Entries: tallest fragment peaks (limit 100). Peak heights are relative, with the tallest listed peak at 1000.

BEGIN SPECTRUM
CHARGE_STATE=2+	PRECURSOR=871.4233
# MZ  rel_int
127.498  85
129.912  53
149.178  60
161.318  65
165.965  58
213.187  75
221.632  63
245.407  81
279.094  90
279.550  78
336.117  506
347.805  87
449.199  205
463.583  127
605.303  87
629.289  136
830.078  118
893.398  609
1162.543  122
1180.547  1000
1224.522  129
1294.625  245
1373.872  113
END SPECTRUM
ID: DYGLISTVSSNAGSSQR (fairly high, 90%)
Formula: C71H116N22O29
Annotated peaks: 893.398 [y9]; 1180.547 [y12 +STV]; 279.094 [b2 +DY]; 336.117 [b3 +G]; 449.199 [b4 +L]; 1162.543 [y12-H2O]

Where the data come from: Derived from Arabidopsis thaliana. Sample details: strain: Col-0; extract: anti-YFP co-immunoprecipitate. Proteins were subjected to digestion with trypsin. Which instrument? Q Exactive. The peak lists were processed by MaxQuant, which moves fragments of known charge to their 1+ m/z.